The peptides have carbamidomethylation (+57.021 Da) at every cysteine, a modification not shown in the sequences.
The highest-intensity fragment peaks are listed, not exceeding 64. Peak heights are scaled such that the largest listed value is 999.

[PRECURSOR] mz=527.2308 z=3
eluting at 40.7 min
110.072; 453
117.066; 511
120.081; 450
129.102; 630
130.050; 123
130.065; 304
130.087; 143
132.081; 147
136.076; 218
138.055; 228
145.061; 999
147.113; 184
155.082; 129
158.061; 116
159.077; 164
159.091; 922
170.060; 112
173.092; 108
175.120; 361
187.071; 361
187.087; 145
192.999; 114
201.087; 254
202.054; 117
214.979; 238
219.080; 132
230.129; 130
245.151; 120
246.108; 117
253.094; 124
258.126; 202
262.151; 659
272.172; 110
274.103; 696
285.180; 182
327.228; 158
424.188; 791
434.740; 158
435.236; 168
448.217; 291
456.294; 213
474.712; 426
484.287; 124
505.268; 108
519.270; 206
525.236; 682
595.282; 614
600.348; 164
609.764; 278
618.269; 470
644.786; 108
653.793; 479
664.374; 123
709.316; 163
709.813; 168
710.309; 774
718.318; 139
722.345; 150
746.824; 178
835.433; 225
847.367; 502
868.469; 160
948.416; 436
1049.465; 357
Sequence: SGEAWTTHDFGESR
Match confidence: almost certain
Protein's organism: Ectocarpus siliculosus; Order not fixed by the main ion series: A4-W5, G11-E12
Ions assigned: {"y1": 175.120, "y2": 262.151, "y4": 448.217, "y5": 595.282, "y6": 710.309, "y7": 847.367, "y7^2": 424.188, "y8": 948.416, "y8^2": 474.712, "y9": 1049.465, "y9^2": 525.236, "y11^2": 653.793, "y12^2": 718.318, "y13^2": 746.824, "b2": 145.061, "b3": 274.103, "y10-NH3^2": 609.764, "y11-H2O^2": 644.786, "y12-H2O^2": 709.316, "a2": 117.066, "a3": 246.108, "GE-CO internal": 159.077, "EA-CO internal": 173.092, "GE internal": 187.071, "EA internal": 201.087, "HD internal": 253.094, "H immonium": 110.072, "F immonium": 120.081, "W immonium": 159.091, "y12-H2O^2 isotope": 709.813}

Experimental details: The sample under study is from Ectocarpus siliculosus. The sample: strain: Ec32; material: histones from isolated nuclei; extract: acid-extracted histones, SDS-PAGE gel band, protease digest. The proteins were cleaved with trypsin. Measured on Q Exactive HF-X (HCD).